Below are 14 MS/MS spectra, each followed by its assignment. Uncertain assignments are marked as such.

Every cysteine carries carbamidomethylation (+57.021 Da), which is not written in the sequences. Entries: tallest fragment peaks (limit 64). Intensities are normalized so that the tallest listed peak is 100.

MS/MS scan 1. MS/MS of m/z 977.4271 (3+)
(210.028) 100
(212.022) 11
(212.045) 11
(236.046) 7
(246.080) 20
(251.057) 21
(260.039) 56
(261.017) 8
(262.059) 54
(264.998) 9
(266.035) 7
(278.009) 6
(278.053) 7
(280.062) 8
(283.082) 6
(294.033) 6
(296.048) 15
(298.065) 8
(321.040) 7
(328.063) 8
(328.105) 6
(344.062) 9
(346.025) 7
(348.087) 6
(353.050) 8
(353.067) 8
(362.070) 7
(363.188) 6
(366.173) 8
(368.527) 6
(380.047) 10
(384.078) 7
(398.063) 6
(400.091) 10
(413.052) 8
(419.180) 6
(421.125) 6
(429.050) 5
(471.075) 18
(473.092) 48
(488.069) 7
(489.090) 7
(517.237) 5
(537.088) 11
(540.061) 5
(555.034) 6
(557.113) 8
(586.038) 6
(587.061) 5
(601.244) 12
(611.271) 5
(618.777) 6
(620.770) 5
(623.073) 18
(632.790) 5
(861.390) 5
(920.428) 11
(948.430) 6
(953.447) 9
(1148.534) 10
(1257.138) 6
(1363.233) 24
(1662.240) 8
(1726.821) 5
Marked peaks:
- y3, 363.188
- y8, 920.428
- y10, 1148.534
- b5, 601.244
- b7, 861.390
- b8, 948.430
- y9-H2O 2+, 517.237
Ranked matches:
  AYNDHLFSVSESDETSPMNSELNDTK | 0.60
  other | 0.40
Precursor neutral mass: 2929.259 Da

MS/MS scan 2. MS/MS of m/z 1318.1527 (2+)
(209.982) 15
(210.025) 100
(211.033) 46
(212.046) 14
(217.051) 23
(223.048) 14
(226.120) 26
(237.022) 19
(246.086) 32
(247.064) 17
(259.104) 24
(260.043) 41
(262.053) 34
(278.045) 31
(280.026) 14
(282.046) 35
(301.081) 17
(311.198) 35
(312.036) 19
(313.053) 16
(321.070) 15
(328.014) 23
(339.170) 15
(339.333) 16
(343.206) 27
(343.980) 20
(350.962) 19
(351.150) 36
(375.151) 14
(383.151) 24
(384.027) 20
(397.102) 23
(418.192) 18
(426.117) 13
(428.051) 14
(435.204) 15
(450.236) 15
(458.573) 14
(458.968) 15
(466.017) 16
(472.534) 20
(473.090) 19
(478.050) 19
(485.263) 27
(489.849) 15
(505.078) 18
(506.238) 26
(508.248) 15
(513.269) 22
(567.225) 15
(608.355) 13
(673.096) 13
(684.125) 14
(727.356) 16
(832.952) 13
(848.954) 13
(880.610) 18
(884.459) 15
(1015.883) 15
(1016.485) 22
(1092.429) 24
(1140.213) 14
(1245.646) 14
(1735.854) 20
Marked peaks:
- y4, 506.238
- b10, 1016.485
- b6-H2O, 513.269
Ranked matches:
  IGTSTAIEQDIDFPTLEIANEETK | 0.60
  other | 0.40
Precursor neutral mass: 2634.291 Da

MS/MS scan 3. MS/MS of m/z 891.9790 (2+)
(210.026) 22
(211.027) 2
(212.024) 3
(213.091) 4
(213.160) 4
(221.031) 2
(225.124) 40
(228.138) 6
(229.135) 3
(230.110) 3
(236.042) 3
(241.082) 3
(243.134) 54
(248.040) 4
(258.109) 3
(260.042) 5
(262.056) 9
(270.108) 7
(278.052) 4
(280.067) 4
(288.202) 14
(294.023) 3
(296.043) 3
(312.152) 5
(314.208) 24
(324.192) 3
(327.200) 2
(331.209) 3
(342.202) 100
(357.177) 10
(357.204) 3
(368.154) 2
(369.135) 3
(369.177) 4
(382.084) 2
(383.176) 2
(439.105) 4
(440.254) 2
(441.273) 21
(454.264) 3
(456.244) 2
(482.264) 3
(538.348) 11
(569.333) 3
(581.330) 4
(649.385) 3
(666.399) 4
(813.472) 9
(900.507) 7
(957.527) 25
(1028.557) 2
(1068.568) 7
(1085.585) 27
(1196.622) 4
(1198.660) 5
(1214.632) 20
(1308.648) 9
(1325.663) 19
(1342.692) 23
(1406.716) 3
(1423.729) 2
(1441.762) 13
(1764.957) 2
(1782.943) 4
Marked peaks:
- y2, 288.202
- y4, 538.348
- y5, 666.399
- y6, 813.472
- y7, 900.507
- y8, 957.527
- y9, 1085.585
- y10, 1214.632
- y11, 1342.692
- y12, 1441.762
- b2, 243.134
- b3, 342.202
- b4, 441.273
- b5, 569.333
- y5-NH3, 649.385
- y9-NH3, 1068.568
- y10-H2O, 1196.622
- y11-NH3, 1325.663
- y12-H2O, 1423.729
- b2-H2O, 225.124
- b3-H2O, 324.192
- a3, 314.208
- p, 1782.943
- int(LV), 213.160
- int(QE), 258.109
- int(VQE), 357.177
- int(VVQE), 456.244
Ranked matches:
  (ac)-SLVVQEQGSFQHILR | 0.99
Calculated mass: 1781.9424 Da
Precursor neutral mass: 1781.943 Da
Order not shown by the fragments: S1-L2, H12-I13, L14-R15

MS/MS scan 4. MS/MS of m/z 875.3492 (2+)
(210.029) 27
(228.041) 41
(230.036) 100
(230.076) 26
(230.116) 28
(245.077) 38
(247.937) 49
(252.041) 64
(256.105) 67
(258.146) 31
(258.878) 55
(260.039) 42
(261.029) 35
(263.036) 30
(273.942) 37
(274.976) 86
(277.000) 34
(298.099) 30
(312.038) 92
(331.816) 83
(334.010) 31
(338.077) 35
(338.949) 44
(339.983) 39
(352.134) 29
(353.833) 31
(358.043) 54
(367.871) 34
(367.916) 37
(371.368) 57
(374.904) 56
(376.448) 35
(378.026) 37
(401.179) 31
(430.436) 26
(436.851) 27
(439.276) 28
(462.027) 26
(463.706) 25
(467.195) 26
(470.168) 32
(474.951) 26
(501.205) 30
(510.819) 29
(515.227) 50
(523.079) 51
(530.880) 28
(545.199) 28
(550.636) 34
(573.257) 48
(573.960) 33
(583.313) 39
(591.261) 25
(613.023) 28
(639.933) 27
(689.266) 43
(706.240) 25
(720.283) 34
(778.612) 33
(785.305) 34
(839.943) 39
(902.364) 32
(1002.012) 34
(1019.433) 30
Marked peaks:
- y5, 591.261
- b2, 230.076
- y2-H2O, 258.146
- y5-H2O, 573.257
Ranked matches:
  DNADVEEQEEGEEEK | 0.60
  other | 0.40
Precursor neutral mass: 1748.684 Da

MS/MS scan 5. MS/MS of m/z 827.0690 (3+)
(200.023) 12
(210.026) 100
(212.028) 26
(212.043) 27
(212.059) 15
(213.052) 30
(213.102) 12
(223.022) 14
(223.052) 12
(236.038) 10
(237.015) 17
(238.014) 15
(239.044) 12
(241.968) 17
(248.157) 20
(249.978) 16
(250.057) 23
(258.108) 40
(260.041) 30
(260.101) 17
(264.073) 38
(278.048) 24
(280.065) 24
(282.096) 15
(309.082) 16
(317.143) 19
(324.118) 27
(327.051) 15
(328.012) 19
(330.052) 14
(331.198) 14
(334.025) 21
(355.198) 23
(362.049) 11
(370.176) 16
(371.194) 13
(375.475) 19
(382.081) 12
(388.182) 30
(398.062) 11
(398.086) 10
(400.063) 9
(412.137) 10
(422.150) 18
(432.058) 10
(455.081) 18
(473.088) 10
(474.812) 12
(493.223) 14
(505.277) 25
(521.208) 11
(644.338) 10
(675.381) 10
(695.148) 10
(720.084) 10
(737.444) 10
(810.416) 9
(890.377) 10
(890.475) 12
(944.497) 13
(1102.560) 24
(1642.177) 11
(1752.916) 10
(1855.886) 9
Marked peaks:
- y2, 248.157
- y4, 505.277
- y6, 675.381
- y8, 890.475
- y10, 1102.560
- b3, 317.143
- b4, 388.182
- b4-H2O, 370.176
- b8-H2O, 890.377
Ranked matches:
  STQAVCFNLLDQPDSQGIWATK | 0.90
Calculated mass: 2478.1849 Da
Precursor neutral mass: 2478.185 Da
Order not shown by the fragments: S1-Q3, V5-Q12, P13-D14, S15-Q16, G17-I18, W19-A20, T21-K22

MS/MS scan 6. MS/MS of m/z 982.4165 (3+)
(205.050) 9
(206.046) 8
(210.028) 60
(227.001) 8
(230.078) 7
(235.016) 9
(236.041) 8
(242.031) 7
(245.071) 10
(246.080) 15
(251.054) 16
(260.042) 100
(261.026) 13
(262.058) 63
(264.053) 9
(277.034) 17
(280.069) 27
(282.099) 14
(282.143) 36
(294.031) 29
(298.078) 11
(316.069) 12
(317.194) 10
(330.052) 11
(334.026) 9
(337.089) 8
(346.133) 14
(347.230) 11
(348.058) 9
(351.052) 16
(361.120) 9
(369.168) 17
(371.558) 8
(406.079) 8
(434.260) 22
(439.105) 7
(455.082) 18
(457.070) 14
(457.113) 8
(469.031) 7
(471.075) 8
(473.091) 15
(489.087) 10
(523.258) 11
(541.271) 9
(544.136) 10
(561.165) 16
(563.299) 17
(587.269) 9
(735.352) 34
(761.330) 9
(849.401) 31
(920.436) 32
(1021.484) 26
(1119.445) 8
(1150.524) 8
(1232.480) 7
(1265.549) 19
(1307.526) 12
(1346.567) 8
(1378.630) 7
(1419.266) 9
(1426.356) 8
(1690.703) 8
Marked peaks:
- y3, 347.230
- y4, 434.260
- y5, 563.299
- y7, 735.352
- y8, 849.401
- y9, 920.436
- y10, 1021.484
- y11, 1150.524
- y12, 1265.549
- y13, 1378.630
- b13, 1307.526
- b6-H2O, 541.271
- int(DNM), 361.120
- int(PTTATD), 587.269
Ranked matches:
  STPTTATDSSEDNMEIDETANGDESSLK | 0.90
Calculated mass: 2944.2251 Da
Precursor neutral mass: 2944.228 Da
Order not shown by the fragments: S1-N13, M14-E15, G22-D23, S26-K28

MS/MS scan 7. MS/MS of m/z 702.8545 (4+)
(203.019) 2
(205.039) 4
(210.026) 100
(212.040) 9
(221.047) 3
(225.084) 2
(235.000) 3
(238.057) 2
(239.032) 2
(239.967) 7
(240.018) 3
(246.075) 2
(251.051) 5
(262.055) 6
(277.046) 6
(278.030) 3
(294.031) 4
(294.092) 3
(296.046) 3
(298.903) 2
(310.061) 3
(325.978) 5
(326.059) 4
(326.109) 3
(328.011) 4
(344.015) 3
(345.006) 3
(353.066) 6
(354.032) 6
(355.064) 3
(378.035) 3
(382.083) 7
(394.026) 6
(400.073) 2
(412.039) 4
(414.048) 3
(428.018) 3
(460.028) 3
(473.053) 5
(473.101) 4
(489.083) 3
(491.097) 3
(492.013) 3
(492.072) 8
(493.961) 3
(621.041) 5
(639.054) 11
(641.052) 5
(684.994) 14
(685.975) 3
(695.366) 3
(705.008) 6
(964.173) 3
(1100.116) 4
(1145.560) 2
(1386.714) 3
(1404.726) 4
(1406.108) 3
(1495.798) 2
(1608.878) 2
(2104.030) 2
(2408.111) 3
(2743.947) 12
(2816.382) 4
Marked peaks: -
Ranked matches: no confident match
Precursor neutral mass: 2807.389 Da

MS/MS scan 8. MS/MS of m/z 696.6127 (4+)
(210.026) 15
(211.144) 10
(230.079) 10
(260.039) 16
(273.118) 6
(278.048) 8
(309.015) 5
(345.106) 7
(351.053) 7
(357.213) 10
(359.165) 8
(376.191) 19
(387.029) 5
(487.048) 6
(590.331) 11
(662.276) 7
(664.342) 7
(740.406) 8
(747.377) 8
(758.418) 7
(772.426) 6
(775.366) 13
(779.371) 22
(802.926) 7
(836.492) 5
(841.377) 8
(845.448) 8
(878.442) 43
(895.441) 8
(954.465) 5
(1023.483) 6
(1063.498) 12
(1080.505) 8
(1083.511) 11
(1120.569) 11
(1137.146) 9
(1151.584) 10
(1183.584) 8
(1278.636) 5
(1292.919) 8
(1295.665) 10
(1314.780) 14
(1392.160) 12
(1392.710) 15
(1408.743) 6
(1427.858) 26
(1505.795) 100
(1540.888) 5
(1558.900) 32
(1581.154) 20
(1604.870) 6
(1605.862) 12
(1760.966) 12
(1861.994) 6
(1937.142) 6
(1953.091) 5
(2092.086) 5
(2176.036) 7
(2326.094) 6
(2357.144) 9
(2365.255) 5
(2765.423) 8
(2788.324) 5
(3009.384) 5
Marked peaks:
- y8, 841.377
- y9, 954.465
- y10, 1083.511
- y12, 1295.665
- y13, 1408.743
- y14, 1505.795
- y15, 1604.870
- y15 2+, 802.926
- y17, 1760.966
- y18, 1861.994
- b6, 662.276
- b7, 775.366
- b9, 1023.483
- b10, 1080.505
- b12, 1278.636
- int(TGVV), 357.213
Ranked matches:
  MSKGEELFTGVVPILVELDGDVNGHK | 0.90
Calculated mass: 2782.4211 Da
Precursor neutral mass: 2782.422 Da
Order not shown by the fragments: M1-E6, L15-V16, D19-K26

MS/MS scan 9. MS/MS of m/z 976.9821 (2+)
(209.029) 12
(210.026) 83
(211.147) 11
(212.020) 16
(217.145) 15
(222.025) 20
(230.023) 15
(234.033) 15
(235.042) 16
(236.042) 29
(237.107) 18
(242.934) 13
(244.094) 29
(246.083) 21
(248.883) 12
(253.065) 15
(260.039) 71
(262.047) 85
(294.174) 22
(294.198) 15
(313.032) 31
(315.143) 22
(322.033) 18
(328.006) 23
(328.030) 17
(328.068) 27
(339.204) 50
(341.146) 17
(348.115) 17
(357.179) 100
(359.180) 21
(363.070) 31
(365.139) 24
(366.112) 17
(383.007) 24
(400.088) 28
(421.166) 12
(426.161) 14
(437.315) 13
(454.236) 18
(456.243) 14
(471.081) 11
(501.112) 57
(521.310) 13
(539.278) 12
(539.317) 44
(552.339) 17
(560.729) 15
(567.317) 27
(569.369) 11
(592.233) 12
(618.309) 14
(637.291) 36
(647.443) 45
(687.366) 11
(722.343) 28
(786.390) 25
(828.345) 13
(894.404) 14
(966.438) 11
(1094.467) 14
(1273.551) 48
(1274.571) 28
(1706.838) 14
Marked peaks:
- y5, 618.309
- y11, 1273.551
- y11 2+, 637.291
- b3, 357.179
- b4, 454.236
- b5, 567.317
- y15-H2O, 1706.838
Ranked matches:
  LDQPILPQNDSNEDNLK | 0.90
Calculated mass: 1951.9487 Da
Precursor neutral mass: 1951.950 Da
Order not shown by the fragments: L1-Q3, P7-N12, E13-K17

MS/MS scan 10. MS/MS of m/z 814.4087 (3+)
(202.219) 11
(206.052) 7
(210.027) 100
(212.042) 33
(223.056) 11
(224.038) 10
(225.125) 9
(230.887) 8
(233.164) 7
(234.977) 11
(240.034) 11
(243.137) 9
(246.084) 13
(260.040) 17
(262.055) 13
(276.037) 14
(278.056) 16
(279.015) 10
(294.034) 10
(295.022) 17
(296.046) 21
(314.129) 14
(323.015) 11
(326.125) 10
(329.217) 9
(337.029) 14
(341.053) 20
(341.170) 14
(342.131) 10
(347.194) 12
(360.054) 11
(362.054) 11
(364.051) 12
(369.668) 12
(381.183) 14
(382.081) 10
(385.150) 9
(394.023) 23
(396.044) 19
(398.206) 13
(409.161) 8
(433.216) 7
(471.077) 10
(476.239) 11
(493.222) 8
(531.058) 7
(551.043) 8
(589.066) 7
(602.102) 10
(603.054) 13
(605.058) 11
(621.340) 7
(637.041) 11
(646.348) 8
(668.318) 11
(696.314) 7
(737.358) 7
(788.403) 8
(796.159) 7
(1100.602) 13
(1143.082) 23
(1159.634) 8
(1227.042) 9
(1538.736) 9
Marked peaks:
- y3, 347.194
- y4, 476.239
- y6, 646.348
- b7, 696.314
Ranked matches:
  VSPEDPAVQAELDLIM(ox)AGIEAEK | 0.60
  other | 0.40
Precursor neutral mass: 2440.204 Da

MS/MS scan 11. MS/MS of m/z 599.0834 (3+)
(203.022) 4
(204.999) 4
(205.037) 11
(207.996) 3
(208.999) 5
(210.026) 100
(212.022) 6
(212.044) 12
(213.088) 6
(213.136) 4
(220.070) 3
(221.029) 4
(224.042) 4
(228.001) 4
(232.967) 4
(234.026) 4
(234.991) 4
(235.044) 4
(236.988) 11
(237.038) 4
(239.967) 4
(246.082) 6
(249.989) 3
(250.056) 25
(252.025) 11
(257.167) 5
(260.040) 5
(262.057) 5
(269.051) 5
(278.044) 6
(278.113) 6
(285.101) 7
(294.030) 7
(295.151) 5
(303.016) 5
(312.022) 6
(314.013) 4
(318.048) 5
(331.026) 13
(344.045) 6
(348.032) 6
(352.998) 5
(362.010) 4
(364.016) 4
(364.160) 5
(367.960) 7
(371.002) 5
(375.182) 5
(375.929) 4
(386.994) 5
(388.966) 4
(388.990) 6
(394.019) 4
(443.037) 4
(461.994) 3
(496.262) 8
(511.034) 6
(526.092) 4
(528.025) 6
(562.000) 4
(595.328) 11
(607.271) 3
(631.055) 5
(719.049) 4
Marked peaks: -
Ranked matches: none found
Precursor neutral mass: 1794.228 Da

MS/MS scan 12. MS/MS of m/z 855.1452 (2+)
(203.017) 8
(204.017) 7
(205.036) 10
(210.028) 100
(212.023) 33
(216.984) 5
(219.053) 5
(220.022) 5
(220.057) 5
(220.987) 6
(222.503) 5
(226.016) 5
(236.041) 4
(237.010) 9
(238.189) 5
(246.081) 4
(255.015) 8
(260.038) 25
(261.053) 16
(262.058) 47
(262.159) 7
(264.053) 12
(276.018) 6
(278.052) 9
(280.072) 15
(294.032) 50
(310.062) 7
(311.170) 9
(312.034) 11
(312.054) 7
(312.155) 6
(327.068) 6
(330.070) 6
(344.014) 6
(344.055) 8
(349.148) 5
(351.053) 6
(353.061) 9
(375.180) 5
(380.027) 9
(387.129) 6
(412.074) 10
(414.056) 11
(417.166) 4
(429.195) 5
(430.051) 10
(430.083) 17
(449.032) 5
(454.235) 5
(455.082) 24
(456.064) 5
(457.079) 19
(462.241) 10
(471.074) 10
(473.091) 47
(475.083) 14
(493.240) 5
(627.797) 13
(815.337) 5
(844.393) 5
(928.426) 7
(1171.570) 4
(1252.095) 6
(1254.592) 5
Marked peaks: -
Ranked matches: not identified
Precursor neutral mass: 1708.276 Da

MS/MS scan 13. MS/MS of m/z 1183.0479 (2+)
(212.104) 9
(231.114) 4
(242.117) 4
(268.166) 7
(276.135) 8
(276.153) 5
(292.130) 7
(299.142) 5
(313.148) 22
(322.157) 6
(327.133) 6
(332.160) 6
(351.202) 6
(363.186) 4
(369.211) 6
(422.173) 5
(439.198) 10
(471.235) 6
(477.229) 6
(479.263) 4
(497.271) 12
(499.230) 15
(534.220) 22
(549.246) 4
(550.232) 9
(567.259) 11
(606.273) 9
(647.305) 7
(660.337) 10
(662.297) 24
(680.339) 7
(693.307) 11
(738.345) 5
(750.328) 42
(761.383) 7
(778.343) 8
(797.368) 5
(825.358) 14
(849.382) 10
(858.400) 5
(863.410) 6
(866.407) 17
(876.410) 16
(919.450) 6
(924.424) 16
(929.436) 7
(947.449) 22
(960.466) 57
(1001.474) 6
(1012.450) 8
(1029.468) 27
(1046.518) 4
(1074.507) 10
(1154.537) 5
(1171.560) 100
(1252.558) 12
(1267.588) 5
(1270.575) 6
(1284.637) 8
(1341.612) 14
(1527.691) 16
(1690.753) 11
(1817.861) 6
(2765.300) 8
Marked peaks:
- y5, 606.273
- y6, 693.307
- y7, 750.328
- y18, 1817.861
- y20 2+, 1001.474
Ranked matches:
  HPEPSPDPIAVADTTSGSDQSTR | 0.60
  other | 0.40
Precursor neutral mass: 2364.081 Da

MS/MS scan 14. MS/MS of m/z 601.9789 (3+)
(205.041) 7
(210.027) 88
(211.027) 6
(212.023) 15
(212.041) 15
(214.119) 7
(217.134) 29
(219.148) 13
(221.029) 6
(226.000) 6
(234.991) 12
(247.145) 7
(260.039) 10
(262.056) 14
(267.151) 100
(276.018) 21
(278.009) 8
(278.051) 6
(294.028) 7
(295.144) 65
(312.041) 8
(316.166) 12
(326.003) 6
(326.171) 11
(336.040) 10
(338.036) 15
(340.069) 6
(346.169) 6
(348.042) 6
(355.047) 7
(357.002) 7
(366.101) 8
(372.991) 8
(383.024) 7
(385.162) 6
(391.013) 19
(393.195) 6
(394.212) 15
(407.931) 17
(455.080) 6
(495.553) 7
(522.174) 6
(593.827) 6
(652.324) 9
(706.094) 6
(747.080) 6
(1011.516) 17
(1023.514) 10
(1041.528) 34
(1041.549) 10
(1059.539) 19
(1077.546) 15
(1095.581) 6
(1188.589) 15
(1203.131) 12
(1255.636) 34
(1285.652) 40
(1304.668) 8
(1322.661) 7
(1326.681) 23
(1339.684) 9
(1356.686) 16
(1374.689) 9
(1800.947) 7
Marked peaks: -
Ranked matches: none found
Precursor neutral mass: 1802.915 Da

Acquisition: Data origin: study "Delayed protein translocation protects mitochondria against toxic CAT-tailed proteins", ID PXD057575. Organism(s): Saccharomyces cerevisiae. Digestion: trypsin. Spectra from impact II. The software merged each recognised isotope cluster into one peak at charge 1.